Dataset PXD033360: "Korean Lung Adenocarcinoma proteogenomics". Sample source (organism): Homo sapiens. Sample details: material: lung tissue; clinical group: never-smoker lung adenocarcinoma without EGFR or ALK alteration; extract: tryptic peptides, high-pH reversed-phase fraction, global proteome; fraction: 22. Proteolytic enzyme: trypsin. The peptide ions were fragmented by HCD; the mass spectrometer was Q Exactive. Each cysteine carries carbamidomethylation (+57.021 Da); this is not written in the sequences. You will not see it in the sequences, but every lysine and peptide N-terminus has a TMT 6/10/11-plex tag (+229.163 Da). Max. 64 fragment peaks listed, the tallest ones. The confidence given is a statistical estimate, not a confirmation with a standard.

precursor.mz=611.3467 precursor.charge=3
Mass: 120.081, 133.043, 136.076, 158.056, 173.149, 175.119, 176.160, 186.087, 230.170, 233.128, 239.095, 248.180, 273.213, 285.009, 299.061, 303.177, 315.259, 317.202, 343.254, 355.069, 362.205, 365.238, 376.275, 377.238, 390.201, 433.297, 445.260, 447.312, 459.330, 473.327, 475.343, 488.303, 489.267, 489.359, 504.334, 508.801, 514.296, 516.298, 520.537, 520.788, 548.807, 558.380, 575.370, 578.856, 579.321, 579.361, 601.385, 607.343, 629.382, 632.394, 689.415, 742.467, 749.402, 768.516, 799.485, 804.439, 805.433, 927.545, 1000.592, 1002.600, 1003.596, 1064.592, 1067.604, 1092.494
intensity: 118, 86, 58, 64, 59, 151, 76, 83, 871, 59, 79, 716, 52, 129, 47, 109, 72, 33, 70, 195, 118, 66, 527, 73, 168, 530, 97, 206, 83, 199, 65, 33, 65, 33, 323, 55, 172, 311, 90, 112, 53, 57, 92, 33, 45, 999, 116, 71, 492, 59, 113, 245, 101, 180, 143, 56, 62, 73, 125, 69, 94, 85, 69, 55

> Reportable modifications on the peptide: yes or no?
No reportable modification.

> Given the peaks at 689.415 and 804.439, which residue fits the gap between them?
The step is 115.024; aspartate (D) has residue mass 115.027 and matches it.

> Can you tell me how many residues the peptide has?
The peptide is 15 residues long.

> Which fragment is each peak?
ion	m/z
y1 +K	376.275
y2 +G	433.297
y3 +A	504.334
y4 +A	575.370
y5 +G	632.394
y6 +G	689.415
y7 +D	804.439
b1 +S	317.202
b2 +Q	445.260
b3 +A	516.298
b4 +L	629.382
b5 +L	742.467
b6 +G	799.485
b7 +Q	927.545
a3	488.303
a4	601.385
GGA internal	186.087
whole tag	230.170

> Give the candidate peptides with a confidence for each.
SQALLGQTDGGAAGK
Conf.: 99%